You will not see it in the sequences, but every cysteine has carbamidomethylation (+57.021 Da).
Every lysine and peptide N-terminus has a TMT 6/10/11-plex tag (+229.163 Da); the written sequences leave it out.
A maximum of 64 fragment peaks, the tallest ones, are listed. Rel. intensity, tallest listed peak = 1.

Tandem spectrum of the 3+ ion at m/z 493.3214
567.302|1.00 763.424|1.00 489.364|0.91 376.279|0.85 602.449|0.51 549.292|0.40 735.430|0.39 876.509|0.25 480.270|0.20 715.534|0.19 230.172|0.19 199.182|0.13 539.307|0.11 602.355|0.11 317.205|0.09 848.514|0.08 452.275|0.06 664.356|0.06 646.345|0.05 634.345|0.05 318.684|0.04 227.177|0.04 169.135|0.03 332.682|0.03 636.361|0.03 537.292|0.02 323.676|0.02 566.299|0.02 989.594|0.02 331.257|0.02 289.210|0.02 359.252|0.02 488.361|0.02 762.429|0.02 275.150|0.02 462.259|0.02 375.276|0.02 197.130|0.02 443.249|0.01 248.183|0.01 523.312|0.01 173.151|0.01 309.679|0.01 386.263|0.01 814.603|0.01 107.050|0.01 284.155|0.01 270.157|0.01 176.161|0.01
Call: SYSPVILIK
Estimated confidence: confident, 99%
PTMs: only the fixed ones
Molecular formula: C65[13C]8H122N12[15N]2O17
Calculated monoisotopic mass: 1476.9321 Da
Precursor error: +6.9 ppm
Matched intensity: 93%
Bond coverage: 8 of 8
Protein match: Putative cell wall binding repeat 2-containing protein (Dhaf_4482, B8FWI5)
Residues: 371-379
Species: Desulfitobacterium hafniense
Residues the ladder does not order: none
Ion assignments: 376.279 y1+, 489.364 y2+, 602.449 y3+, 715.534 y4+, 814.603 y5+, 317.205 b1+, 480.270 b2+, 567.302 b3+, 664.356 b4+, 763.424 b5+, 876.509 b6+, 989.594 b7+, 359.252 y1-NH3+, 462.259 b2-H2O+, 549.292 b3-H2O+, 646.345 b4-H2O+, 289.210 a1+, 452.275 a2+, 539.307 a3+, 636.361 a4+, 735.430 a5+, 848.514 a6+, 169.135 int(PV-CO), 197.130 int(PV), 199.182 int(IL-CO), 227.177 int(IL), 230.172 cleaved tag

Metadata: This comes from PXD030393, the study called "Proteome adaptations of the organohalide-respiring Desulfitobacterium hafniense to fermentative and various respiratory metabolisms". Sample from Desulfitobacterium hafniense DCB-2. Sample details: strain: DCB-2; material: cells; extract: OFF-Gel peptide fraction; fraction: 12. Digestion was done with trypsin. Instrument: Orbitrap Fusion Lumos, HCD.